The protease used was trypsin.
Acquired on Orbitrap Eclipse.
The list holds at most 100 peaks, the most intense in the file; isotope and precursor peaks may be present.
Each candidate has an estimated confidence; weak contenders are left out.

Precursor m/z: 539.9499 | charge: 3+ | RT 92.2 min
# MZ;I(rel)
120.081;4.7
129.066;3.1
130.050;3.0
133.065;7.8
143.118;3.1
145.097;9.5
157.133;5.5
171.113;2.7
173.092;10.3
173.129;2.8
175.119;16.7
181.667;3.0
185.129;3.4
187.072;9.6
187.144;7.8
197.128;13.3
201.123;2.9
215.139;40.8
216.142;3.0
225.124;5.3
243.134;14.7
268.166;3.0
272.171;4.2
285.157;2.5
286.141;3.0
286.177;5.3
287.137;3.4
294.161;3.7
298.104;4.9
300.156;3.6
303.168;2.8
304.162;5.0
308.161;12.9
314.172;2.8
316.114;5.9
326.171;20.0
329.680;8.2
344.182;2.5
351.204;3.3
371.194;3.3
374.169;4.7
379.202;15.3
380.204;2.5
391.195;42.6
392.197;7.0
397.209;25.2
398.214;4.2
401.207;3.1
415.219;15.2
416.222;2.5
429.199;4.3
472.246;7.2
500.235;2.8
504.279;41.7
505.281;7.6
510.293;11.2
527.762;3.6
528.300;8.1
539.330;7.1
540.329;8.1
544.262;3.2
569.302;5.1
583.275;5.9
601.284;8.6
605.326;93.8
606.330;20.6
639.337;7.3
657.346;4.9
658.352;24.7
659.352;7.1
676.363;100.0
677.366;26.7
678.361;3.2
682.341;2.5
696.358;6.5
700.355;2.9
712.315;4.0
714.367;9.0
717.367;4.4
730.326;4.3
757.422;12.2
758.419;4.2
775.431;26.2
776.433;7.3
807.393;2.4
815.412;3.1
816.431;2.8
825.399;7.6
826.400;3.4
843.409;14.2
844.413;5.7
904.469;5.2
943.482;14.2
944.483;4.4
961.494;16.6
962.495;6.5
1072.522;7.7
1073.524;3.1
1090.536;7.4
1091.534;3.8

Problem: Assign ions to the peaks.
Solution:
mz,ion
143.12,int(VA-28)
145.10,int(TA-28)
157.13,int(AL-28)
171.11,int(VA)
173.09,int(TA)
173.13,int(LS-28)
175.12,y1
185.13,int(AL)
187.07,int(EG)
201.12,int(LS)
215.14,a2
216.14,a2 M+1
225.12,b2-18
243.13,b2
268.17,int(ITA-18)
286.14,int(GEV)
286.18,int(ITA)
287.14,y2-17
294.16,y5-18(2+)
298.10,int(EGE-18)
300.16,int(LEG)
303.17,y5(2+)
304.16,y2
314.17,int(ALE)
316.11,int(EGE)
326.17,b3-18
329.68,y6-18(2+)
344.18,b3
371.19,int(ALEG)
374.17,y3-17
391.20,y3
392.20,y3 M+1
397.21,b4-18
398.21,b4-18 M+1
415.22,b4
416.22,b4 M+1
429.20,int(LEGE)
472.25,y9-18(2+)
504.28,y4
505.28,y4 M+1
510.29,b5-18
528.30,b5
605.33,y5
606.33,y5 M+1
639.34,b6-18
657.35,b6
658.35,y6-18
659.35,y6-18 M+1
676.36,y6
677.37,y6 M+1
696.36,b7-18
714.37,b7
757.42,y7-18
758.42,y7-18 M+1
775.43,y7
776.43,y7 M+1
815.41,a8
825.40,b8-18
826.40,b8-18 M+1
843.41,b8
844.41,b8 M+1
904.47,y8
943.48,y9-18
944.48,y9-18 M+1
961.49,y9
962.50,y9 M+1
1072.52,y10-18
1073.52,y10-18 M+1
1090.54,y10
1091.53,y10 M+1

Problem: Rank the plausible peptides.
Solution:
1. EITALEGEVATLSER: 0.99